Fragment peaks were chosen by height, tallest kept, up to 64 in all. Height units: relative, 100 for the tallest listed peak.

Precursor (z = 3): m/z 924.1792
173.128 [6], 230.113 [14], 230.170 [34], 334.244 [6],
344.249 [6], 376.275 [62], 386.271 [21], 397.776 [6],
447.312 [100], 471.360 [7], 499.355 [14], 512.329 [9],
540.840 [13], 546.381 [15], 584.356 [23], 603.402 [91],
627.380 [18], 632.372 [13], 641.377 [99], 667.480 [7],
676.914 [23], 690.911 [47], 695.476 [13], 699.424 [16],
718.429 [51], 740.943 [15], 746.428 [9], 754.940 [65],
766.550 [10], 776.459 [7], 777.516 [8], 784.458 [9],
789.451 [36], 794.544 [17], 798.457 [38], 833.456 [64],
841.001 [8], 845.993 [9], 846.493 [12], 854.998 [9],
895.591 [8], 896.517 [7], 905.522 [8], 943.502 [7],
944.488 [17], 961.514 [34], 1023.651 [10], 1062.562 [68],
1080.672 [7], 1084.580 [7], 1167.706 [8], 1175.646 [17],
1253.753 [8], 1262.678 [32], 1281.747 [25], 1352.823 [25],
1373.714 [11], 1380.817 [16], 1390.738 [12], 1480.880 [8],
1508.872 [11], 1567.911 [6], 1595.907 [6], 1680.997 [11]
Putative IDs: {"[TMT6plex]-RIPVVTQGSNVQSLTQDDGVAK[TMT6plex]": "firm"}
Modified residues: a TMT 6/10/11-plex tag on the N-terminus and a TMT 6/10/11-plex tag on K22
Calculated monoisotopic mass: 2769.5391 Da
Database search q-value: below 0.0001
Protein match: Complement C3 (C3, A0A9L0RG95)
Species: Equus caballus
Neutral mass: 2769.516 Da
Order taken from the database: P3-V4
Peak labels:
173.128 [6] ?, 230.113 [14] int(TQ), 230.170 [34] whole tag, 334.244 [6] ?,
344.249 [6] ?, 376.275 [62] y1, 386.271 [21] b1, 397.776 [6] b5++,
447.312 [100] y2, 471.360 [7] a2, 499.355 [14] b2, 512.329 [9] b7++,
540.840 [13] b8++, 546.381 [15] y3, 584.356 [23] b9++, 603.402 [91] y4,
627.380 [18] ?, 632.372 [13] b10-H2O++, 641.377 [99] b10++, 667.480 [7] a4,
676.914 [23] ?, 690.911 [47] b11++, 695.476 [13] b4, 699.424 [16] ?,
718.429 [51] y5, 740.943 [15] ?, 746.428 [9] b12-NH3++, 754.940 [65] b12++,
766.550 [10] a5, 776.459 [7] ?, 777.516 [8] b5-NH3, 784.458 [9] ?,
789.451 [36] b13-H2O++, 794.544 [17] b5, 798.457 [38] b13++, 833.456 [64] y6,
841.001 [8] ?, 845.993 [9] b14-H2O++, 846.493 [12] b14-NH3++, 854.998 [9] b14++,
895.591 [8] b6, 896.517 [7] b15-H2O++, 905.522 [8] b15++, 943.502 [7] y7-H2O,
944.488 [17] y7-NH3, 961.514 [34] y7, 1023.651 [10] b7, 1062.562 [68] y8,
1080.672 [7] b8, 1084.580 [7] b18++, 1167.706 [8] b9, 1175.646 [17] y9,
1253.753 [8] a10, 1262.678 [32] y10, 1281.747 [25] b10, 1352.823 [25] a11,
1373.714 [11] y11-NH3, 1380.817 [16] b11, 1390.738 [12] y11, 1480.880 [8] a12,
1508.872 [11] b12, 1567.911 [6] a13, 1595.907 [6] b13, 1680.997 [11] ?

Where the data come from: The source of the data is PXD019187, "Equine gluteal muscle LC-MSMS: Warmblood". Origin (species): Equus caballus. Experimental condition: strain: Warmblood; material: gluteus medius muscle; mixed groups: myofibrillar myopathy and control horses in one TMT10 set; extract: RIPA buffer protein extract, tryptic peptides. Cleavage enzyme: trypsin. Which instrument? Q Exactive HF.